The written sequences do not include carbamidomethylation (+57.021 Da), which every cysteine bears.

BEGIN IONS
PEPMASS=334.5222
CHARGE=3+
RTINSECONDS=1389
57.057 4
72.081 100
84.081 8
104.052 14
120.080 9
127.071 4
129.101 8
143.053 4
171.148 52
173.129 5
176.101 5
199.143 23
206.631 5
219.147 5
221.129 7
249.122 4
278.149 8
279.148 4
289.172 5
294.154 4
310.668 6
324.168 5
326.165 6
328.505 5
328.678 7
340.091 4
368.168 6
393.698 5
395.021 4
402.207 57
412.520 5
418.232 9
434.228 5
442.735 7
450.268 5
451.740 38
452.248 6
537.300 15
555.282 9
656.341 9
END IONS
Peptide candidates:
- VVFTHGVDK	0.90
Chemical formula: C46H72N12O13; Calculated mass: 1000.5342 Da; Precursor error: +10.6 ppm; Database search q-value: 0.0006; Order not shown by the fragments: G6-K9
Fragment annotation:
72.081: imm V
84.081: imm K-NH3
120.080: imm F
171.148: a2
199.143: b2
221.129: internal-FT-CO
249.122: internal-FT
278.149: y5^2
393.698: y7-NH3^2
402.207: y7^2
418.232: y4
442.735: y8-H2O^2
451.740: y8^2
555.282: y5
656.341: y6

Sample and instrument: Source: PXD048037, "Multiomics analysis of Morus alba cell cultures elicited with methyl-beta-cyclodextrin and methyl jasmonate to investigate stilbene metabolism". Origin (species): Morus alba. Experimental condition: material: suspension culture cells; extract: total protein, phenol extraction, tryptic digest. Proteins were cut into peptides with trypsin. The peptide ions were fragmented by CID; the mass spectrometer was 6550 iFunnel Q-TOF LC/MS.